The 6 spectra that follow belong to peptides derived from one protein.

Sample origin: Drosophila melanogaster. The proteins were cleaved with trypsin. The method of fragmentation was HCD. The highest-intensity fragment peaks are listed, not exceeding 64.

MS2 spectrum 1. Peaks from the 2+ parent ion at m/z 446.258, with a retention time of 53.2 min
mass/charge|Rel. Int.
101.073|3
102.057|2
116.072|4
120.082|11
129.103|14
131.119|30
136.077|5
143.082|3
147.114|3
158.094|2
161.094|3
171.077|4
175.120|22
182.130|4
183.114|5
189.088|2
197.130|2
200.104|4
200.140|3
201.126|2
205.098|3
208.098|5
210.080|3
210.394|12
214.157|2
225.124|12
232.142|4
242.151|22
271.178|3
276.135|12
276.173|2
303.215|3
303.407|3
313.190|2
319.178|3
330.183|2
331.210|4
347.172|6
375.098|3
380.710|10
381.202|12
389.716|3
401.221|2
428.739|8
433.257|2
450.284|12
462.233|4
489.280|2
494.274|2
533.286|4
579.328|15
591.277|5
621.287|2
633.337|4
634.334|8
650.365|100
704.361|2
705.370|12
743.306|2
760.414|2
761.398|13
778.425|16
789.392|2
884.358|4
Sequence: LQAEFKR (confidence 99%)
Peak labels: 175.120 is y(1) +R; 303.215 is y(2) +K; 450.284 is y(3) +F; 579.328 is y(4) +E; 650.365 is y(5) +A; 778.425 is y(6) +Q; 389.716 is y(6) 2+; 242.151 is b(2) +LQ; 313.190 is b(3) +A; 158.094 is y(1)-NH3; 433.257 is y(3)-NH3; 633.337 is y(5)-NH3; 760.414 is y(6)-H2O; 761.398 is y(6)-NH3; 380.710 is y(6)-H2O 2+; 381.202 is y(6)-NH3 2+; 225.124 is b(2)-NH3; 214.157 is a(2); 200.104 is int QA; 276.173 is int FK; 101.073 is immonium Q; 102.057 is immonium E; 120.082 is immonium F

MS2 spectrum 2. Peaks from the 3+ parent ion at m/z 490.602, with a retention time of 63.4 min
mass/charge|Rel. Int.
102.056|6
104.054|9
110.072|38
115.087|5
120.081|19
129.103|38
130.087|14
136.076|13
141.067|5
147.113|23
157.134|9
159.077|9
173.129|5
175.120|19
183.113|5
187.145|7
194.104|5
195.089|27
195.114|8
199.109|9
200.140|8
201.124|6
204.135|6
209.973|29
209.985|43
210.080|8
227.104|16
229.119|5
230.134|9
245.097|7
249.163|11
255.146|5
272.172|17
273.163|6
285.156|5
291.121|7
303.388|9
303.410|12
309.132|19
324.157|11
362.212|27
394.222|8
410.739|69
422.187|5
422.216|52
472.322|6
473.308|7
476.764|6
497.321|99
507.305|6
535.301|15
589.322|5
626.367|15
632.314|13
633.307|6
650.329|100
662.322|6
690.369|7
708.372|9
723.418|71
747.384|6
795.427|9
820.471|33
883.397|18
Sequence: HGNLIDPPEPKPR (confidence 99%)
Peak labels: 175.120 is y(1) +R; 272.172 is y(2) +P; 497.321 is y(4) +PK; 249.163 is y(4) 2+; 626.367 is y(5) +E; 723.418 is y(6) +P; 362.212 is y(6) 2+; 820.471 is y(7) +P; 410.739 is y(7) 2+; 195.089 is b(2) +HG; 309.132 is b(3) +N; 422.216 is b(4) +L; 535.301 is b(5) +I; 650.329 is b(6) +D; 747.384 is b(7) +P; 255.146 is y(2)-NH3; 291.121 is b(3)-H2O; 632.314 is b(6)-H2O; 633.307 is b(6)-NH3; 394.222 is a(4); 507.305 is a(5); 195.114 is int PP; 199.109 is int PE-CO; 201.124 is int ID-CO; 227.104 is int PE; 229.119 is int ID; 285.156 is int GNL; 324.157 is int PPE; 102.056 is immonium E; 110.072 is immonium H

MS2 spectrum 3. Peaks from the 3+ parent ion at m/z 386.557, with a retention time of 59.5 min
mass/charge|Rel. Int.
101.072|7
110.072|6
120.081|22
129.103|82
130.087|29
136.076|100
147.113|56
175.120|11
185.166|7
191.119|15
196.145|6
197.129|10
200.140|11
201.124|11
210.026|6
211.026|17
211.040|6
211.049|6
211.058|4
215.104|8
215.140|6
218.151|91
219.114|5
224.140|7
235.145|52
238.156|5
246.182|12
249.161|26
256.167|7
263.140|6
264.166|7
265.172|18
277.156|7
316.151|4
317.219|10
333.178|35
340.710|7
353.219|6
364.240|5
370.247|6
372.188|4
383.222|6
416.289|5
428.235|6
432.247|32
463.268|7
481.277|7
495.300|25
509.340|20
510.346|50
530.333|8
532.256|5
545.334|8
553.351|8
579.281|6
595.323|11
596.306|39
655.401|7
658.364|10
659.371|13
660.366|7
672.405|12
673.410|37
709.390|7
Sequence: QLKQDLVDAK (confidence 99%)
Peak labels: 147.113 is y(1) +K; 218.151 is y(2) +A; 333.178 is y(3) +D; 432.247 is y(4) +V; 545.334 is y(5) +L; 660.366 is y(6) +D; 370.247 is b(3) +QLK; 129.103 is y(1)-H2O; 130.087 is y(1)-NH3; 200.140 is y(2)-H2O; 201.124 is y(2)-NH3; 316.151 is y(3)-NH3; 264.166 is y(5)-H2O 2+; 224.140 is b(2)-H2O; 353.219 is b(3)-NH3; 481.277 is b(4)-NH3; 595.323 is b(5)-H2O; 596.306 is b(5)-NH3; 709.390 is b(6)-NH3; 101.072 is a(1); 372.188 is int KQD

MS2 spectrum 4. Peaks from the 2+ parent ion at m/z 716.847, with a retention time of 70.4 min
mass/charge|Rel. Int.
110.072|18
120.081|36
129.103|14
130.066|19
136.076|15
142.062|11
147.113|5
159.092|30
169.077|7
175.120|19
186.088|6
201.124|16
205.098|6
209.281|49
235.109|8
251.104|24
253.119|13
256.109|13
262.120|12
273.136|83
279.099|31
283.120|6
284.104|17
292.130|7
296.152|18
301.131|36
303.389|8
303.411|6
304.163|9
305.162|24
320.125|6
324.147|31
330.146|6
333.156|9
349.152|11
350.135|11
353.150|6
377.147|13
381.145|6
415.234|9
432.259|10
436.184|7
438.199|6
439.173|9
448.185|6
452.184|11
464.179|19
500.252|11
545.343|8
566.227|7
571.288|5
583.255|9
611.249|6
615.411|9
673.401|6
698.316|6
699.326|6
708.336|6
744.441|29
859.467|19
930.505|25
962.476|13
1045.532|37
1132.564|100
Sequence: NWSDADAQLKER (confidence 99%)
Peak labels: 175.120 is y(1) +R; 304.163 is y(2) +E; 432.259 is y(3) +K; 545.343 is y(4) +L; 673.401 is y(5) +Q; 744.441 is y(6) +A; 859.467 is y(7) +D; 930.505 is y(8) +A; 1045.532 is y(9) +D; 1132.564 is y(10) +S; 301.131 is b(2) +NW; 415.234 is y(3)-NH3; 283.120 is b(2)-H2O; 284.104 is b(2)-NH3; 273.136 is a(2); 708.336 is parent-NH3 2+; 159.092 is immonium W

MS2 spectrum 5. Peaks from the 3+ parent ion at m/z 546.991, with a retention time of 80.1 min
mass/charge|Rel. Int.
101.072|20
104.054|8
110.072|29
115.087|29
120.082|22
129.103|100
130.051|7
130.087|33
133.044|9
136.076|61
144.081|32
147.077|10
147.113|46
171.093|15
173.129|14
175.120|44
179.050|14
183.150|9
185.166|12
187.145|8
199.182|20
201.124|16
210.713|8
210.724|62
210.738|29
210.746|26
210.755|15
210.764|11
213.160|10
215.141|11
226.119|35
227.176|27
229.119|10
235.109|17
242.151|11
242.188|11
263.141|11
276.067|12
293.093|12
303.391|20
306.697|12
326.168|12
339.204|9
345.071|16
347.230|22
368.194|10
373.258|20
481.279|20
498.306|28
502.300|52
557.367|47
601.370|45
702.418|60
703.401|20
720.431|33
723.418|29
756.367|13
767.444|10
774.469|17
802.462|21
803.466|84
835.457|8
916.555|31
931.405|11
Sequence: LKAANPQITTVEVVR (confidence 99%)
Peak labels: 175.120 is y(1) +R; 373.258 is y(3) +VV; 502.300 is y(4) +E; 601.370 is y(5) +V; 702.418 is y(6) +T; 803.466 is y(7) +T; 916.555 is y(8) +I; 242.188 is b(2) +LK; 498.306 is b(5) +AAN; 723.418 is b(7) +PQ; 481.279 is b(5)-NH3; 339.204 is int PQI; 101.072 is immonium Q

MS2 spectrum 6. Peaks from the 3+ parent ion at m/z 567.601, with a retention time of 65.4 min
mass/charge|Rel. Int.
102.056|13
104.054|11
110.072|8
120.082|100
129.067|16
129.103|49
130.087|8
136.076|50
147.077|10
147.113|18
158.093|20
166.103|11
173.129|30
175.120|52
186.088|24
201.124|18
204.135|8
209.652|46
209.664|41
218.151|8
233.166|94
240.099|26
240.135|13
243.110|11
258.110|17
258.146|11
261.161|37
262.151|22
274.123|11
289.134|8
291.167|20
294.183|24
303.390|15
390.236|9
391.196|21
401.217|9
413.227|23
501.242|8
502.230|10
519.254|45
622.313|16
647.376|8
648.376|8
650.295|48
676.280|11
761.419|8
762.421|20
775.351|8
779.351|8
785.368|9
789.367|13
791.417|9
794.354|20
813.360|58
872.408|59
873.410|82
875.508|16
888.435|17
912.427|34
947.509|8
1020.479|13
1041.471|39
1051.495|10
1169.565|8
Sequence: LSDSEKEVYMQESR (confidence 99%)
Peak labels: 175.120 is y(1) +R; 262.151 is y(2) +S; 391.196 is y(3) +E; 519.254 is y(4) +Q; 650.295 is y(5) +M; 813.360 is y(6) +Y; 912.427 is y(7) +V; 1041.471 is y(8) +E; 1169.565 is y(9) +K; 794.354 is y(13) 2+; 201.124 is b(2) +LS; 789.367 is b(7); 888.435 is b(8) +V; 1051.495 is b(9) +Y; 158.093 is y(1)-NH3; 501.242 is y(4)-H2O; 502.230 is y(4)-NH3; 173.129 is a(2); 102.056 is immonium E; 104.054 is immonium M; 136.076 is immonium Y

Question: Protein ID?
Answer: Mitochondrial transcription factor A, isoform B (TFAM, Q86BR8).

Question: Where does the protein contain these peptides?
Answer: LKAANPQITTVEVVR (96-110), NWSDADAQLKER (115-126), LQAEFKR (127-133), QLKQDLVDAK (159-168), LSDSEKEVYMQESR (223-236), HGNLIDPPEPKPR (264-276).

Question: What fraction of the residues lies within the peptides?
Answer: They cover 25% of the protein, 71 of its 284 residues.